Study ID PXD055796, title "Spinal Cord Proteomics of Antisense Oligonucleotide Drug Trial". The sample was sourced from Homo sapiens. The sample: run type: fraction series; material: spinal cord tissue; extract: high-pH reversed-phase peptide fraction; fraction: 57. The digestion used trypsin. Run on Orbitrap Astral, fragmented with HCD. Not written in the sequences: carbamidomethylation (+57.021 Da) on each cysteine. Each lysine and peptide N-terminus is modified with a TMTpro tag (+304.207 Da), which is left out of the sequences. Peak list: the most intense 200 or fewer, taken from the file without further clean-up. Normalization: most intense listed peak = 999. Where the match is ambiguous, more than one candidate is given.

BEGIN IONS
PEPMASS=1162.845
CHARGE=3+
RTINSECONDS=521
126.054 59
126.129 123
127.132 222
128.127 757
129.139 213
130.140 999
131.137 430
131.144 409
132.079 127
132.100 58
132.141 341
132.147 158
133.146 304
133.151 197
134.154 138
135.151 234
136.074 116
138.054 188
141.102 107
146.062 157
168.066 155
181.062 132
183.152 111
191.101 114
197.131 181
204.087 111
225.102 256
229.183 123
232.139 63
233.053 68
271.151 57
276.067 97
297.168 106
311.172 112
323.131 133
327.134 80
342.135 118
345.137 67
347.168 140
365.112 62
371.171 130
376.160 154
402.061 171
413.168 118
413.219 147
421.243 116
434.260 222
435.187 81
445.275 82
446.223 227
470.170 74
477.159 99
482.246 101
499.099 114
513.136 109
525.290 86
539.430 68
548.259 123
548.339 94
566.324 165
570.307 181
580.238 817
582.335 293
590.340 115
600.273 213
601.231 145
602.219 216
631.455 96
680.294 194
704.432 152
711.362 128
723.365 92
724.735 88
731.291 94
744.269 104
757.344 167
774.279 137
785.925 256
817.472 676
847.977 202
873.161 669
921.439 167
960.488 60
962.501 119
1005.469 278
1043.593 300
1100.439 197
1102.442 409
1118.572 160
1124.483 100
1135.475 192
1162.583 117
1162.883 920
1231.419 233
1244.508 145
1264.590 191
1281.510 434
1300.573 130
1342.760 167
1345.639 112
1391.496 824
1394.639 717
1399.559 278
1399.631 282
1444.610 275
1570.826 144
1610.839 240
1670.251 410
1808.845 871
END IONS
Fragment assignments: 232.139 y2 +GR, 347.168 y3 +D, 757.344 y6 +CLH, 1102.442 y9 +QCG, 580.238 y10^2 +G, 434.260 b1 +E, 1300.573 b9, 1399.631 b10 +V, 1135.475 b8-H2O, 126.129 tag reporter, 127.132 tag reporter, 128.127 tag reporter, 129.139 tag reporter, 130.140 tag reporter, 131.137 tag reporter, 131.144 tag reporter, 132.141 tag reporter, 132.147 tag reporter, 133.146 tag reporter, 133.151 tag reporter, 134.154 tag reporter, 135.151 tag reporter
Best hit: EGCVCDAGFVLSGDTCVPVGQCGCLHDGR
Assignment confidence: high
Theoretical neutral mass: 3485.5215 Da
Cleavages seen: 8 of 28
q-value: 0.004
From protein: IgGFc-binding protein (FCGBP, Q9Y6R7)
Position in protein: 4771-4799
Taxon: Homo sapiens
Neutral mass: 3485.513 Da